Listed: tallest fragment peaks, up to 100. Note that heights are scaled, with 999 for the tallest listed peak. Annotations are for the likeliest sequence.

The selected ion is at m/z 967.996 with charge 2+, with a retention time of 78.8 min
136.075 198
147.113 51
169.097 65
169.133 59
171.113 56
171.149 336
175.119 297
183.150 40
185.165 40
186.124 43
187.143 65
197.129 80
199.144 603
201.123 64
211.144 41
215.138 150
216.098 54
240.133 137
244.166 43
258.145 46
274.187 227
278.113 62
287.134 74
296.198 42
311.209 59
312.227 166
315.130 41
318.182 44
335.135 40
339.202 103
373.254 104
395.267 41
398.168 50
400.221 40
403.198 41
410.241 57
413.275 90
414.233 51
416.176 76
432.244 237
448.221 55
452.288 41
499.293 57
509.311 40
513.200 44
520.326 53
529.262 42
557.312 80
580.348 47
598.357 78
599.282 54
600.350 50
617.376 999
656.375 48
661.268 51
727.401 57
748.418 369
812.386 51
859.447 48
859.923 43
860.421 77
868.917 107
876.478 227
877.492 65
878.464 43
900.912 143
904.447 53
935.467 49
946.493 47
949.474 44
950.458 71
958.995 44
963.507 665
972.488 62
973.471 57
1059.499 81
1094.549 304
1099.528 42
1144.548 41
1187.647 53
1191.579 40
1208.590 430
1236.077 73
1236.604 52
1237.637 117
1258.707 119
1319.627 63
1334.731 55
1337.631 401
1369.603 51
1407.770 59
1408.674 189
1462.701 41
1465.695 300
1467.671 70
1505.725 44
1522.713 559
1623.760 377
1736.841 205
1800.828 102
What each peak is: 617.376 (y(5)), 963.507 (y(8)), 199.144 (b(2)), 1522.713 (y(14)), 1208.590 (y(10)), 1337.631 (y(11)), 1623.760 (y(15)), 748.418 (y(6)), 171.149 (a(2)), 1094.549 (y(9)), 1465.695 (y(13)), 175.119 (y(1)), 876.478 (y(7)), 274.187 (y(2)), 1736.841 (y(16)), 1408.674 (y(12)), 312.227 (b(3)), 215.138 (internal LT), 868.917 (y(16)++), 373.254 (y(3)), 413.275 (b(4)), 1059.499 (b(11)), 197.129 (internal LT-H2O), 598.357 (b(7)), 860.421 (y(16)-NH3++), 287.134 (internal TGGA), 187.143 (internal LT-CO), 1319.627 (y(11)-H2O), 972.488 (b(10)), 727.401 (b(8)), 216.098 (internal SQ), 520.326 (y(4)), 812.386 (y(15)++), 600.350 (y(5)-NH3), 859.447 (y(7)-NH3), 580.348 (b(7)-H2O), 946.493 (y(8)-NH3), 958.995 (p-H2O++), 859.923 (y(16)-H2O++), 452.288 (b(5)-H2O), 315.130 (internal AEN), 395.267 (b(4)-H2O), 509.311 (b(6)-H2O), 1191.579 (y(10)-NH3)
Putative peptide: VVLTGGAENMSQMPFVVR (99%)
Modifications: none
Molecular formula: C84H139N23O25S2
Share of listed intensity explained: 70%
Bonds covered: 16 of 17
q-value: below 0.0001
From protein: Uncharacterized protein (100115937, A0A7M7GG25)
Species: Nasonia vitripennis
Precursor neutral mass: 1933.977 Da
Residues whose order the peaks leave open: none

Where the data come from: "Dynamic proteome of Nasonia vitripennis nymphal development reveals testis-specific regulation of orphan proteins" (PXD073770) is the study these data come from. Biological source: Nasonia vitripennis. The digesting enzyme was trypsin. Run on Q Exactive HF.